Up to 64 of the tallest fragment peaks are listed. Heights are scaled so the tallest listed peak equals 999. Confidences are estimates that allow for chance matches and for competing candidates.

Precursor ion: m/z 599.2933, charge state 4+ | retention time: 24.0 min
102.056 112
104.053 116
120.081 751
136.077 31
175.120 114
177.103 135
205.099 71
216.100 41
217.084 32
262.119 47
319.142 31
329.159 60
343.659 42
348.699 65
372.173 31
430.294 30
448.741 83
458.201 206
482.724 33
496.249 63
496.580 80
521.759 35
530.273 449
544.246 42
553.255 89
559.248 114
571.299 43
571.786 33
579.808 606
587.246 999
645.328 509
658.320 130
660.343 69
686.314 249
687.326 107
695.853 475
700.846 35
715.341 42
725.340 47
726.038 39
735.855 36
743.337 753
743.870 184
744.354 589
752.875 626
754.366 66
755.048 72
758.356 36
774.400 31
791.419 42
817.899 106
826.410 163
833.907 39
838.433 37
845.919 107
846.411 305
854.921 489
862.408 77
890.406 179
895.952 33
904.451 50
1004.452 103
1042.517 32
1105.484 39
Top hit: RGDEEVGFNTMVYAEHEVRR [99%]
Theoretical neutral mass: 2393.1182 Da | Precursor mass error: +10.8 ppm | Matched intensity: 91% | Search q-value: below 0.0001
Peaks accounted for:
102.056 112 Imm-E
104.053 116 Imm-M
120.081 751 Imm-F
136.077 31 Imm-Y
175.120 114 y1
177.103 135 internal-GF-CO
205.099 71 internal-GF
216.100 41 internal-NT
217.084 32 unknown
262.119 47 internal-FN
319.142 31 internal-GFN
329.159 60 b3
343.659 42 b6++
348.699 65 y5++
372.173 31 b7++
430.294 30 y3
448.741 83 y7++
458.201 206 b4
482.724 33 unknown
496.249 63 unknown
496.580 80 unknown
521.759 35 y8-NH3++
530.273 449 y8++
544.246 42 b10-H2O++
553.255 89 b10++
559.248 114 a5
571.299 43 y9-NH3++
571.786 33 unknown
579.808 606 y9++
587.246 999 b5
645.328 509 y10++
658.320 130 a6
660.343 69 unknown
686.314 249 b6
687.326 107 unknown
695.853 475 y11++
700.846 35 unknown
715.341 42 a7
725.340 47 unknown
726.038 39 unknown
735.855 36 unknown
743.337 753 b7
743.870 184 y12-H2O++
744.354 589 y12-NH3++
752.875 626 y12++
754.366 66 unknown
755.048 72 unknown
758.356 36 unknown
774.400 31 unknown
791.419 42 unknown
817.899 106 y13-NH3++
826.410 163 y13++
833.907 39 unknown
838.433 37 unknown
845.919 107 y14-H2O++
846.411 305 y14-NH3++
854.921 489 y14++
862.408 77 a8
890.406 179 b8
895.952 33 unknown
904.451 50 y15++
1004.452 103 b9
1042.517 32 y8-NH3
1105.484 39 unknown

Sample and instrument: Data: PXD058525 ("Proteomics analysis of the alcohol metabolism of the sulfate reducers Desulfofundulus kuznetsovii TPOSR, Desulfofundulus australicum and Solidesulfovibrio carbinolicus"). The sample: material: cells; genotype: wild type; treatment: electron donor: ethanol; dose: 20 mM; medium: sulfate basal medium with cobalt and vitamin B12; time: mid-exponential phase. The proteins were cleaved with trypsin. These are HCD spectra acquired on Orbitrap Exploris 480.